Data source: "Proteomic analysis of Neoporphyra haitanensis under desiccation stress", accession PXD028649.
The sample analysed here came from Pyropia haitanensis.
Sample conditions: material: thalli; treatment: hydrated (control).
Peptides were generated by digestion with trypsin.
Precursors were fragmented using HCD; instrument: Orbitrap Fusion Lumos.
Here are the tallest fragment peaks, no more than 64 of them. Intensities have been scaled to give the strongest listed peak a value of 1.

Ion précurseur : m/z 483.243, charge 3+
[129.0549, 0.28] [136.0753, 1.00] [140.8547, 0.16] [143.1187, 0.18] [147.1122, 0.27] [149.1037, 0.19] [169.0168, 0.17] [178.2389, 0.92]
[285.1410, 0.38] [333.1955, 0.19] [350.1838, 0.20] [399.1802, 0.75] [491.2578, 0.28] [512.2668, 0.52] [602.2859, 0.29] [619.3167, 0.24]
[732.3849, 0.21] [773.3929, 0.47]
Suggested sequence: FHNIYGPQGTWK
Probability correct: 99%
Monoisotopic mass: 1446.7044 Da
Matched intensity: 60%
Cleavages seen: 7 of 11
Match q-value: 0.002
Measured neutral mass: 1446.707 Da
Order taken from the database: F1-N3, G6-P7, G9-T10
Fragment ions: Imm-Y at 136.08 | y1+ at 147.11 | y2+ at 333.20 | b3+ at 399.18 | y4+ at 491.26 | b4+ at 512.27 | y5-NH3+ at 602.29 | y5+ at 619.32 | y7+ at 773.39